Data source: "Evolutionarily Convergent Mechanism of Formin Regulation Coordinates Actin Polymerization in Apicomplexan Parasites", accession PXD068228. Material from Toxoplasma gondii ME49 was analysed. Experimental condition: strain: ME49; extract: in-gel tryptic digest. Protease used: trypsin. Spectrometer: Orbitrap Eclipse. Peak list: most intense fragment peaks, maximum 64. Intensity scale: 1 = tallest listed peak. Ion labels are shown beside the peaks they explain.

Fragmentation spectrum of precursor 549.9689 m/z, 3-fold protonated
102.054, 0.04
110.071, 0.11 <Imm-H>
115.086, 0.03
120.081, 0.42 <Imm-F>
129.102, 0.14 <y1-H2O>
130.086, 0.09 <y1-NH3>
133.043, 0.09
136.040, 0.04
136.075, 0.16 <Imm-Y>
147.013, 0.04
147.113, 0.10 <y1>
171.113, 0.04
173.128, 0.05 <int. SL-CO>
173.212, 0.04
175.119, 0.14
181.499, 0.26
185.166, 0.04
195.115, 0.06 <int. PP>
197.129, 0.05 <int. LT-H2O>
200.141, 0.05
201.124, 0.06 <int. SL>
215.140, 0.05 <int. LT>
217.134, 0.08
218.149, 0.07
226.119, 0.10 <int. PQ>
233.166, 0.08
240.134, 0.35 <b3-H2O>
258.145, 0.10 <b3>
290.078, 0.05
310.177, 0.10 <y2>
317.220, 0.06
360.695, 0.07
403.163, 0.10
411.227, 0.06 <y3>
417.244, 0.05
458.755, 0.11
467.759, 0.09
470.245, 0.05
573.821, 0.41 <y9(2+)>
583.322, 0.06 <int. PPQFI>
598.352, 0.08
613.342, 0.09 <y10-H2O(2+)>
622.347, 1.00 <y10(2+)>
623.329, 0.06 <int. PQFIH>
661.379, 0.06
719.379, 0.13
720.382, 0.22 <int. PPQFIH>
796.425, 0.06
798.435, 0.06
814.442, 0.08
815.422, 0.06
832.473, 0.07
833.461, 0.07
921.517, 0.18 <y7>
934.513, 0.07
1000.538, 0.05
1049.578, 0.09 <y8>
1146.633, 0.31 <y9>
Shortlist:
- GSLFPPQFIHLTYK (prob. 99%)
Calculated monoisotopic mass: 1646.8821 Da
Precursor error: +1.7 ppm
Explained intensity: 65%
Backbone bonds with an ion: 8 of 13
Taxon: Toxoplasma gondii
Observed mass: 1646.885 Da
Order not fixed by the main ion series: G1-L3, F8-L11